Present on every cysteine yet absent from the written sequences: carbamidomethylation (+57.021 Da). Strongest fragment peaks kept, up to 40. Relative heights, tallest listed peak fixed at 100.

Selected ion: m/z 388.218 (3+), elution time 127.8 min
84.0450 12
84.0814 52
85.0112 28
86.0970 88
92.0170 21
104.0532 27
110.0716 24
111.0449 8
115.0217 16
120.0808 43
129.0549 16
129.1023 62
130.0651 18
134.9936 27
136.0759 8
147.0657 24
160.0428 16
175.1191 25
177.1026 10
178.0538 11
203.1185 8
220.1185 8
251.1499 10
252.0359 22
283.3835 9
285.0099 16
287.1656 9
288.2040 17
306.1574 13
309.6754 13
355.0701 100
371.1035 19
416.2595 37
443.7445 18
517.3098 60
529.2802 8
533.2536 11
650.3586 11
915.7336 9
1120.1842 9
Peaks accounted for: Q-NH3 immonium at 84.0450, K-NH3 immonium at 84.0814, L/I immonium at 86.0970, M immonium at 104.0532, y(1) at 175.1191, y(2) at 288.2040, y(3) at 416.2595, y(7)-NH3(2+) at 443.7445, y(4) at 517.3098, b(4) at 533.2536
Best hit: MKWSITQIR (confidence 0.50); or MKWSITQLR (confidence 0.50)
These differ only by I and L, which have the same mass.

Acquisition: The sample comes from Staphylococcus aureus. Cytoplasmic protein extracts from cells grown 6 h, trypsin digestion, label-free spectral count nanoLC-MS/MS (TripleTOF 5600 or Q Exactive), in triplicate. Recorded for this sample: material: cytoplasmic proteins; method: label-free nanoLC-MS/MS. Enzyme used for proteolysis: trypsin.